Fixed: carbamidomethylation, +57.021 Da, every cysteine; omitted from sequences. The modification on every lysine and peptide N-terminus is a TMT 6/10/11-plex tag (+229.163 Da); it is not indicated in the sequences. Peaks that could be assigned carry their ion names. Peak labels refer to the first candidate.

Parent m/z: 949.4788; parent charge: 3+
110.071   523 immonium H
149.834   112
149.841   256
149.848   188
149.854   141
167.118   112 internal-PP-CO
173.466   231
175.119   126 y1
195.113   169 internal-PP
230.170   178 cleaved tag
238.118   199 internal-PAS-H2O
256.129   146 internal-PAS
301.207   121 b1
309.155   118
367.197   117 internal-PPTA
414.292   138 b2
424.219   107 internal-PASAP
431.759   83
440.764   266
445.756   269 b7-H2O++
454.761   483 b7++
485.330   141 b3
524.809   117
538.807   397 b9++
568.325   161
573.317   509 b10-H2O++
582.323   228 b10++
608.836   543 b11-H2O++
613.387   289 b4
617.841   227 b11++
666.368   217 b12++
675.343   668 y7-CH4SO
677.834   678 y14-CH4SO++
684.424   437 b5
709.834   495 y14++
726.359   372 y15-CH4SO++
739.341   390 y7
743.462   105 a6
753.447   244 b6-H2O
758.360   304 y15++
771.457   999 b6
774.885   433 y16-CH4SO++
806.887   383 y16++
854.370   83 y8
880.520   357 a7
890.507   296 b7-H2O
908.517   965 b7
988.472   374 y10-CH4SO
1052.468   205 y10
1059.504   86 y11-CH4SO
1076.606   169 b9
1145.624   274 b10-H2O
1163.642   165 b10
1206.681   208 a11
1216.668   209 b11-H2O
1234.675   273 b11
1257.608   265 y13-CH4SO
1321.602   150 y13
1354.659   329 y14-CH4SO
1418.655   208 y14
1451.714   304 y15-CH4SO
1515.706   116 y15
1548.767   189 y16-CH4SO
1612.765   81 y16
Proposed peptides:
- ALAQASHPASAPPPPTAPTN[Deamidated]GTTSAM[Oxidation]R | 0.98
PTMs: deamidation on N20 and oxidation on M26; Elemental formula: C118[13C]4H197N34[15N]O41S; Calculated monoisotopic mass: 2845.4231 Da; Mass error: -3.0 ppm; Explained intensity: 91%; Cleavages seen: 17 of 26; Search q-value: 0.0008; From protein: Putative wiskott-aldrich syndrome protein (CTHT_0012580, G0S173); Protein's organism: Chaetomium thermophilum; Precursor neutral mass: 2845.415 Da; Residues the ladder does not order: P8-A9, P15-A17, P18-T19, G21-M26

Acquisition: Sample source (organism): Thermochaetoides thermophila. Peptides were generated by digestion with trypsin. Fragmentation by HCD; spectra measured on Q Exactive Plus.